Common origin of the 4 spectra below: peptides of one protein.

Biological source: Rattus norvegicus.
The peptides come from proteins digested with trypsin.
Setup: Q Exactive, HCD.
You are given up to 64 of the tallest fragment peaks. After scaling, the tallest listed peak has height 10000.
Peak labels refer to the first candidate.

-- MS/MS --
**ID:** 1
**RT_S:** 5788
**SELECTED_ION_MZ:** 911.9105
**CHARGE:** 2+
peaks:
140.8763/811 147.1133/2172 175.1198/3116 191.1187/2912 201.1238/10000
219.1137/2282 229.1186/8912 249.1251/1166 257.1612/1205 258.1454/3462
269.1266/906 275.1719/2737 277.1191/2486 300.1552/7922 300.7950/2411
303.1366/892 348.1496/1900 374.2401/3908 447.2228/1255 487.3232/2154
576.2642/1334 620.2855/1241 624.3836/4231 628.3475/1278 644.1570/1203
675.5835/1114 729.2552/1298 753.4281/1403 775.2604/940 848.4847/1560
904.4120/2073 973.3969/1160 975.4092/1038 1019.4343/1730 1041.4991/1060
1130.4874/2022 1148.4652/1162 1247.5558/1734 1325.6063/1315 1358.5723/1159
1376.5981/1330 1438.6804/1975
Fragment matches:
y1: 147.1133
int(AF-CO): 191.1187
a2: 201.1238
int(AF): 219.1137
b2: 229.1186
int(FE-CO): 249.1251
y2-H2O: 257.1612
y2-NH3: 258.1454
y2: 275.1719
int(FE): 277.1191
b3: 300.1552
y3: 374.2401
b4: 447.2228
y4: 487.3232
b5: 576.2642
y5: 624.3836
y6: 753.4281
y7: 904.4120
y8: 1019.4343
y9-H2O: 1130.4874
y10: 1247.5558
y11-H2O: 1358.5723
y11: 1376.5981
Candidate: DIAFEVEDC(+47.98)EHIVQK (0.90)

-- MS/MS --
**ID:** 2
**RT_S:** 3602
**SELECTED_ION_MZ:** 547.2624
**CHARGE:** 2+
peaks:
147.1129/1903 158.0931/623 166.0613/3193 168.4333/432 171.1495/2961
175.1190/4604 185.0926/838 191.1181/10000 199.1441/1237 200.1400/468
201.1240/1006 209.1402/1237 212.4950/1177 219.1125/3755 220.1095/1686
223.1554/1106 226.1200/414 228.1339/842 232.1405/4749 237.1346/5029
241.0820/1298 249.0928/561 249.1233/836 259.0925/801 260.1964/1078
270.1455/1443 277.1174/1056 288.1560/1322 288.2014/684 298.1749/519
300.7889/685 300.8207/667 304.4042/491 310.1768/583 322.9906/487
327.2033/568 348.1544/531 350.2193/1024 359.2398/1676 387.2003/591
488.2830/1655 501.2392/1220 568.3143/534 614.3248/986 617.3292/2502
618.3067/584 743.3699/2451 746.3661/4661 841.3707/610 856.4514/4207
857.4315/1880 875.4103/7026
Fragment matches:
y1-NH3: 158.0931
y1: 175.1190
a2: 191.1181
b2: 219.1125
int(EE-H2O): 241.0820
int(FE-CO): 249.1233
int(EE): 259.0925
int(FE): 277.1174
y2: 288.2014
b3: 348.1544
y3: 359.2398
y4: 488.2830
y5: 617.3292
y6: 746.3661
y7: 875.4103
Candidate: AFEEEQ(+0.98)ALR (0.99)

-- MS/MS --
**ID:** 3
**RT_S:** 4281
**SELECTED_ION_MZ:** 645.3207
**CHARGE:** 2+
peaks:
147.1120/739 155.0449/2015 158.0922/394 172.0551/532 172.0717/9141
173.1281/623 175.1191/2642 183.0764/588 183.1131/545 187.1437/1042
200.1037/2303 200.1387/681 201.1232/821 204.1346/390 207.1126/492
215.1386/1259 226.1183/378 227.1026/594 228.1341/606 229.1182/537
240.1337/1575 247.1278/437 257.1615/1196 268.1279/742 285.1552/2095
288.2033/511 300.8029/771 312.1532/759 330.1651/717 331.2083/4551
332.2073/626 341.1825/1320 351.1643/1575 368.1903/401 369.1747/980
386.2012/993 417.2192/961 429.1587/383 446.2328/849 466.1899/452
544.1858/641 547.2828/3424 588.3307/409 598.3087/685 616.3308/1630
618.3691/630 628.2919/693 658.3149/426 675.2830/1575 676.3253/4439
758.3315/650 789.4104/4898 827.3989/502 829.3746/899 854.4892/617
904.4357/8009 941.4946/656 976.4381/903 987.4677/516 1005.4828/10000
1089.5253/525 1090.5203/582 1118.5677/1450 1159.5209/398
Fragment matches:
b2-NH3: 155.0449
y1-NH3: 158.0922
b2: 172.0717
y1: 175.1191
int(LT-CO): 187.1437
int(NL-CO): 200.1387
int(DL-CO): 201.1232
int(LT): 215.1386
int(NL): 228.1341
int(DL): 229.1182
a3: 257.1615
b3-NH3: 268.1279
b3: 285.1552
int(LTD-H2O): 312.1532
int(LTD): 330.1651
y3: 331.2083
b4-H2O: 368.1903
b4-NH3: 369.1747
b4: 386.2012
y4: 446.2328
y5: 547.2828
y6-H2O: 658.3149
y6: 676.3253
y7: 789.4104
y8: 904.4357
y9-H2O: 987.4677
y9: 1005.4828
y10: 1118.5677
Candidate: GNLTDLETN(+0.98)GVR (0.99)

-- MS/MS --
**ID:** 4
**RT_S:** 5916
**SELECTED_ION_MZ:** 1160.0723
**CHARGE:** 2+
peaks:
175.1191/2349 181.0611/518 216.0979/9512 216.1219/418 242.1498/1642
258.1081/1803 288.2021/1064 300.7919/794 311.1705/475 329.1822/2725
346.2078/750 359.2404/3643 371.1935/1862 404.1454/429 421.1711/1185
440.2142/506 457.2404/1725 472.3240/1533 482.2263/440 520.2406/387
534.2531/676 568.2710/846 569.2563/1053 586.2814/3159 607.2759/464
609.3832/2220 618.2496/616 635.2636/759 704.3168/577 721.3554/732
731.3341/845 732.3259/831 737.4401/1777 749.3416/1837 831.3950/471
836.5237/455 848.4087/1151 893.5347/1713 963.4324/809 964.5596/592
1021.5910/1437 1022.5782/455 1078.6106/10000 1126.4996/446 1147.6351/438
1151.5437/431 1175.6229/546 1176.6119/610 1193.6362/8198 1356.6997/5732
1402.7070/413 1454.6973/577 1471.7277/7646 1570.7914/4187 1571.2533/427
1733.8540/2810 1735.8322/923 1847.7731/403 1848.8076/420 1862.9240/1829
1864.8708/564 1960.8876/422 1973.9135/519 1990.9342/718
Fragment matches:
y1: 175.1191
b2: 216.0979
int(QI): 242.1498
int(QE): 258.1081
y2: 288.2021
b3-H2O: 311.1705
b3: 329.1822
y3: 359.2404
int(IQE): 371.1935
int(QEY): 421.1711
b4-NH3: 440.2142
b4: 457.2404
y4: 472.3240
int(QEYV): 520.2406
int(IQEY): 534.2531
b5-H2O: 568.2710
b5-NH3: 569.2563
b5: 586.2814
y5: 609.3832
a6: 721.3554
b6-H2O: 731.3341
b6-NH3: 732.3259
y6: 737.4401
b6: 749.3416
b7-NH3: 831.3950
b7: 848.4087
y8: 893.5347
b8: 963.4324
y9: 964.5596
y10: 1021.5910
y11: 1078.6106
b9: 1126.4996
p-NH3++: 1151.5437
y12-NH3: 1176.6119
y12: 1193.6362
y13: 1356.6997
y14-NH3: 1454.6973
y14: 1471.7277
y15: 1570.7914
y16: 1733.8540
y17: 1862.9240
b18: 1960.8876
y18-NH3: 1973.9135
y18: 1990.9342
Candidate: SQIQEYVDYN(+0.98)GGAGVQHIALR (0.99)

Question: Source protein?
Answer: 4-hydroxyphenylpyruvate dioxygenase (Hpd, P32755).

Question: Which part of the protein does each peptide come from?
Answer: DIAFEVEDCEHIVQK (95-109), SQIQEYVDYNGGAGVQHIALR (250-270), AFEEEQALR (370-378), GNLTDLETNGVR (379-390).

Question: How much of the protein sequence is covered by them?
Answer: 15% of the protein: 57 of 393 residues.